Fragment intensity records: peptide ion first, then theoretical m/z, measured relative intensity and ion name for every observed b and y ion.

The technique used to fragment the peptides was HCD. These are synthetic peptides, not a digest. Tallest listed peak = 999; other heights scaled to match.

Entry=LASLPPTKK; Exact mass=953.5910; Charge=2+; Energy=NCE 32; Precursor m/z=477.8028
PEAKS
<peak mz="841.5142" i="170"/> [y8]
<peak mz="770.4771" i="380"/> [y7]
<peak mz="683.4450" i="70"/> [y6]
<peak mz="570.3610" i="999"/> [y5]
<peak mz="473.3082" i="80"/> [y4]
<peak mz="421.2607" i="40"/> [y8(2+)]
<peak mz="385.7422" i="20"/> [y7(2+)]
<peak mz="376.2554" i="10"/> [y3]
<peak mz="342.2262" i="10"/> [y6(2+)]
<peak mz="285.6841" i="120"/> [y5(2+)]
<peak mz="275.2078" i="20"/> [y2]
<peak mz="272.1605" i="200"/> [b3]
<peak mz="185.1284" i="250"/> [b2]
<peak mz="147.1128" i="40"/> [y1]
//

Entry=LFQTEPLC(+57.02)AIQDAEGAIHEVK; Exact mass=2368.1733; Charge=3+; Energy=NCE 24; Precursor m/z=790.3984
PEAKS
<peak mz="1380.7118" i="20"/> [y13]
<peak mz="1309.6747" i="20"/> [y12]
<peak mz="1196.5906" i="60"/> [y11]
<peak mz="1173.5973" i="10"/> [b10]
<peak mz="1128.5519" i="20"/> [y20(2+)]
<peak mz="1068.5320" i="60"/> [y10]
<peak mz="1060.5132" i="20"/> [b9]
<peak mz="1055.0177" i="190"/> [y19(2+)]
<peak mz="990.9884" i="450"/> [y18(2+)]
<peak mz="989.4761" i="10"/> [b8]
<peak mz="953.5051" i="40"/> [y9]
<peak mz="940.4645" i="170"/> [y17(2+)]
<peak mz="882.4680" i="40"/> [y8]
<peak mz="875.9432" i="999"/> [y16(2+)]
<peak mz="827.4169" i="20"/> [y15(2+)]
<peak mz="770.8749" i="80"/> [y14(2+)]
<peak mz="753.4254" i="50"/> [y7]
<peak mz="696.4039" i="10"/> [y6]
<peak mz="690.8595" i="30"/> [y13(2+)]
<peak mz="655.3409" i="10"/> [y12(2+)]
<peak mz="625.3668" i="20"/> [y5]
<peak mz="619.3086" i="110"/> [b5]
<peak mz="598.7990" i="40"/> [y11(2+)]
<peak mz="512.2827" i="60"/> [y4]
<peak mz="490.2660" i="60"/> [b4]
<peak mz="477.2562" i="10"/> [y9(2+)]
<peak mz="389.2183" i="140"/> [b3]
<peak mz="375.2238" i="10"/> [y3]
<peak mz="261.1598" i="170"/> [b2]
<peak mz="246.1812" i="30"/> [y2]
<peak mz="147.1128" i="20"/> [y1]
//

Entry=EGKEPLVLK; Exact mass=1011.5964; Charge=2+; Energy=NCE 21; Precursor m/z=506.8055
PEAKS
<peak mz="866.4982" i="330"/> [b8]
<peak mz="826.5397" i="40"/> [y7]
<peak mz="753.4141" i="270"/> [b7]
<peak mz="698.4447" i="559"/> [y6]
<peak mz="569.4021" i="949"/> [y5]
<peak mz="444.2089" i="320"/> [b4]
<peak mz="442.2842" i="999"/> [y8(2+)]
<peak mz="413.7735" i="569"/> [y7(2+)]
<peak mz="359.2653" i="130"/> [y3]
<peak mz="315.1663" i="130"/> [b3]
<peak mz="260.1969" i="480"/> [y2]
<peak mz="147.1128" i="549"/> [y1]
//

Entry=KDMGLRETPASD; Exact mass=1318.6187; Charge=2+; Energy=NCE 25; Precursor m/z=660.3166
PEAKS
<peak mz="1191.5310" i="330"/> [y11]
<peak mz="1099.5564" i="120"/> [b10]
<peak mz="1076.5040" i="250"/> [y10]
<peak mz="945.4636" i="100"/> [y9]
<peak mz="931.4666" i="340"/> [b8]
<peak mz="888.4421" i="20"/> [y8]
<peak mz="830.4189" i="60"/> [b7]
<peak mz="775.3581" i="60"/> [y7]
<peak mz="701.3763" i="50"/> [b6]
<peak mz="619.2570" i="20"/> [y6]
<peak mz="596.2692" i="10"/> [y11(2+)]
<peak mz="593.7979" i="999"/> [b11(2+)]
<peak mz="550.2819" i="849"/> [b10(2+)]
<peak mz="545.2752" i="50"/> [b5]
<peak mz="514.7633" i="70"/> [b9(2+)]
<peak mz="490.2144" i="80"/> [y5]
<peak mz="466.2369" i="60"/> [b8(2+)]
<peak mz="432.1911" i="10"/> [b4]
<peak mz="389.1667" i="639"/> [y4]
<peak mz="375.1697" i="80"/> [b3]
<peak mz="292.1139" i="20"/> [y3]
<peak mz="244.1292" i="250"/> [b2]
<peak mz="221.0768" i="300"/> [y2]
<peak mz="134.0448" i="30"/> [y1]
//

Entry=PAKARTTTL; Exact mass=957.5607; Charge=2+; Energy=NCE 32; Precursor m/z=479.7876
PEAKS
<peak mz="861.5153" i="999"/> [y8]
<peak mz="790.4781" i="959"/> [y7]
<peak mz="726.4257" i="70"/> [b7]
<peak mz="662.3832" i="639"/> [y6]
<peak mz="591.3461" i="100"/> [y5]
<peak mz="431.2613" i="180"/> [y8(2+)]
<peak mz="414.2403" i="150"/> [b8(2+)]
<peak mz="395.7427" i="210"/> [y7(2+)]
<peak mz="368.2292" i="30"/> [b4]
<peak mz="363.7165" i="50"/> [b7(2+)]
<peak mz="233.1496" i="100"/> [y2]
<peak mz="169.0972" i="280"/> [b2]
<peak mz="132.1019" i="90"/> [y1]
//

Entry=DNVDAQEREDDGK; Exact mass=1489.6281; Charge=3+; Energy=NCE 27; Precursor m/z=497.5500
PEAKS
<peak mz="848.3745" i="10"/> [y7]
<peak mz="688.3079" i="20"/> [y12(2+)]
<peak mz="631.2864" i="729"/> [y11(2+)]
<peak mz="586.7444" i="40"/> [b10(2+)]
<peak mz="581.7522" i="999"/> [y10(2+)]
<peak mz="524.2387" i="729"/> [y9(2+)]
<peak mz="488.7202" i="120"/> [y8(2+)]
<peak mz="434.1881" i="10"/> [y4]
<peak mz="424.6909" i="40"/> [y7(2+)]
<peak mz="360.1696" i="20"/> [y6(2+)]
<peak mz="329.1456" i="40"/> [b3]
<peak mz="319.1612" i="60"/> [y3]
<peak mz="230.0771" i="410"/> [b2]
<peak mz="204.1343" i="190"/> [y2]
<peak mz="147.1128" i="10"/> [y1]
//

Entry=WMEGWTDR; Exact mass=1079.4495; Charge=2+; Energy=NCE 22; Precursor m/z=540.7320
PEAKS
<peak mz="894.3774" i="230"/> [y7]
<peak mz="763.3369" i="999"/> [y6]
<peak mz="690.2704" i="10"/> [b5]
<peak mz="634.2944" i="330"/> [y5]
<peak mz="577.2729" i="70"/> [y4]
<peak mz="504.1911" i="20"/> [b4]
<peak mz="447.6924" i="20"/> [y7(2+)]
<peak mz="447.1697" i="120"/> [b3]
<peak mz="391.1936" i="210"/> [y3]
<peak mz="318.1271" i="310"/> [b2]
<peak mz="175.1190" i="40"/> [y1]
//

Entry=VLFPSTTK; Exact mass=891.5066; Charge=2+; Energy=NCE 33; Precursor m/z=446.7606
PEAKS
<peak mz="793.4454" i="120"/> [y7]
<peak mz="680.3614" i="739"/> [y6]
<peak mz="533.2930" i="999"/> [y5]
<peak mz="436.2402" i="180"/> [y4]
<peak mz="349.2082" i="170"/> [y3]
<peak mz="340.6843" i="50"/> [y6(2+)]
<peak mz="267.1501" i="130"/> [y5(2+)]
<peak mz="248.1605" i="100"/> [y2]
<peak mz="213.1598" i="420"/> [b2]
<peak mz="147.1128" i="130"/> [y1]
//

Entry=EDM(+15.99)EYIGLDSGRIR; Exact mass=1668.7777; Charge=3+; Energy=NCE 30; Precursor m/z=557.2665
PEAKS
<peak mz="873.4901" i="20"/> [y8]
<peak mz="770.8749" i="40"/> [y13(2+)]
<peak mz="713.3614" i="110"/> [y12(2+)]
<peak mz="703.3846" i="20"/> [y6]
<peak mz="639.8437" i="509"/> [y11(2+)]
<peak mz="588.3576" i="40"/> [y5]
<peak mz="575.3224" i="739"/> [y10(2+)]
<peak mz="493.7907" i="909"/> [y9(2+)]
<peak mz="437.2487" i="999"/> [y8(2+)]
<peak mz="408.7379" i="50"/> [y7(2+)]
<peak mz="392.1122" i="30"/> [b3]
<peak mz="352.1959" i="60"/> [y6(2+)]
<peak mz="294.6824" i="310"/> [y5(2+)]
<peak mz="245.0768" i="30"/> [b2]
<peak mz="175.1190" i="60"/> [y1]
//

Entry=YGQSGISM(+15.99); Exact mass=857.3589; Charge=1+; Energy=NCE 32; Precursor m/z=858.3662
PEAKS
<peak mz="693.3203" i="60"/> [b7]
<peak mz="638.2814" i="40"/> [y6]
<peak mz="606.2882" i="160"/> [b6]
<peak mz="510.2228" i="180"/> [y5]
<peak mz="493.2041" i="240"/> [b5]
<peak mz="436.1827" i="140"/> [b4]
<peak mz="423.1908" i="90"/> [y4]
<peak mz="366.1693" i="100"/> [y3]
<peak mz="349.1506" i="350"/> [b3]
<peak mz="253.0853" i="999"/> [y2]
<peak mz="221.0921" i="70"/> [b2]
<peak mz="166.0532" i="250"/> [y1]
//

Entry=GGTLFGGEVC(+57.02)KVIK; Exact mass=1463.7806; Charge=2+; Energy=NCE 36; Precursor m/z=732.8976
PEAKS
<peak mz="1205.5983" i="50"/> [b12]
<peak mz="1136.6133" i="589"/> [y10]
<peak mz="1106.5299" i="30"/> [b11]
<peak mz="989.5448" i="999"/> [y9]
<peak mz="932.5234" i="230"/> [y8]
<peak mz="875.5019" i="40"/> [y7]
<peak mz="746.4593" i="150"/> [y6]
<peak mz="647.3909" i="280"/> [y5]
<peak mz="568.8102" i="100"/> [y10(2+)]
<peak mz="495.2761" i="150"/> [y9(2+)]
<peak mz="487.3603" i="180"/> [y4]
<peak mz="476.2504" i="30"/> [b5]
<peak mz="466.7653" i="40"/> [y8(2+)]
<peak mz="359.2653" i="110"/> [y3]
<peak mz="329.1819" i="190"/> [b4]
<peak mz="260.1969" i="270"/> [y2]
<peak mz="216.0979" i="979"/> [b3]
<peak mz="147.1128" i="380"/> [y1]
<peak mz="115.0502" i="40"/> [b2]
//

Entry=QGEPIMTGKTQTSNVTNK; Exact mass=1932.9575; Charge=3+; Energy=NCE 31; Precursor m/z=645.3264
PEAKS
<peak mz="1409.7053" i="40"/> [y13]
<peak mz="1278.6648" i="70"/> [y12]
<peak mz="1177.6172" i="90"/> [y11]
<peak mz="1120.5957" i="30"/> [y10]
<peak mz="992.5007" i="280"/> [y9]
<peak mz="903.4567" i="110"/> [y17(2+)]
<peak mz="894.4332" i="20"/> [b17(2+)]
<peak mz="891.4531" i="110"/> [y8]
<peak mz="874.9460" i="50"/> [y16(2+)]
<peak mz="810.4247" i="999"/> [y15(2+)]
<peak mz="763.3945" i="240"/> [y7]
<peak mz="761.8983" i="210"/> [y14(2+)]
<peak mz="705.3563" i="939"/> [y13(2+)]
<peak mz="662.3468" i="160"/> [y6]
<peak mz="656.3073" i="10"/> [b6]
<peak mz="639.8361" i="460"/> [y12(2+)]
<peak mz="589.3122" i="220"/> [y11(2+)]
<peak mz="575.3148" i="60"/> [y5]
<peak mz="560.8015" i="60"/> [y10(2+)]
<peak mz="461.2718" i="50"/> [y4]
<peak mz="362.2034" i="240"/> [y3]
<peak mz="315.1299" i="430"/> [b3]
<peak mz="261.1557" i="180"/> [y2]
<peak mz="186.0873" i="190"/> [b2]
<peak mz="147.1128" i="90"/> [y1]
//